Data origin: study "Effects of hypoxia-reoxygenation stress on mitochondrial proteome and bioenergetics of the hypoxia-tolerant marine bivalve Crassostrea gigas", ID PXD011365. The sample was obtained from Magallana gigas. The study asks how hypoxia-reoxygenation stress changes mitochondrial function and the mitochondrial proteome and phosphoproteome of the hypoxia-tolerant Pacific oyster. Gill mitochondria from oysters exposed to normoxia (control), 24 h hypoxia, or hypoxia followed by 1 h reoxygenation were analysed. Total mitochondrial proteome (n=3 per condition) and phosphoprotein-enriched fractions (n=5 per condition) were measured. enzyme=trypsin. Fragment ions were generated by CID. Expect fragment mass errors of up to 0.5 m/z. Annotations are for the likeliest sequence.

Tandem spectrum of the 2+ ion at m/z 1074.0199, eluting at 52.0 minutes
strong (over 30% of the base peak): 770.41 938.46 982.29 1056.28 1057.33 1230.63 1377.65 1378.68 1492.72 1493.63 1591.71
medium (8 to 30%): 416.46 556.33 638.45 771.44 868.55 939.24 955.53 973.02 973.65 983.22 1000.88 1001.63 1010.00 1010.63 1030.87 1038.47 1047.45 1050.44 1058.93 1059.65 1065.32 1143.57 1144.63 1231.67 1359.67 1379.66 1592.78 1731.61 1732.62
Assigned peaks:
416.46 y3+
556.33 b6+
638.45 b7-NH3+
770.41 b8+
771.44 b8+ isotope
868.55 y7+
938.46 y17++ or y8-NH3+
955.53 y8+
973.02 y18-H2O++
982.29 y18++
1038.47 y9-H2O+
1065.32 parent-H2O++
1143.57 y10+
1144.63 y10+ isotope
1230.63 y11+
1231.67 y11+ isotope
1359.67 y12-H2O+
1377.65 y12+
1378.68 y12+ isotope
1492.72 y13+
1493.63 y13+ isotope
1591.71 y14+
1592.78 y14+ isotope
1731.61 b17+
1732.62 b17+ isotope
Putative peptide: SPSGNIVDFSSTSSYSDLRK
How sure: high
Modifications: none; Elemental formula: C91H143N25O35; Calculated monoisotopic mass: 2146.0178 Da; Precursor error: +3.4 ppm; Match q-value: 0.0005; Observed mass: 2146.025 Da; Residues whose order the peaks leave open: S1-P2, S3-I6, S11-T12, S14-D17, L18-K20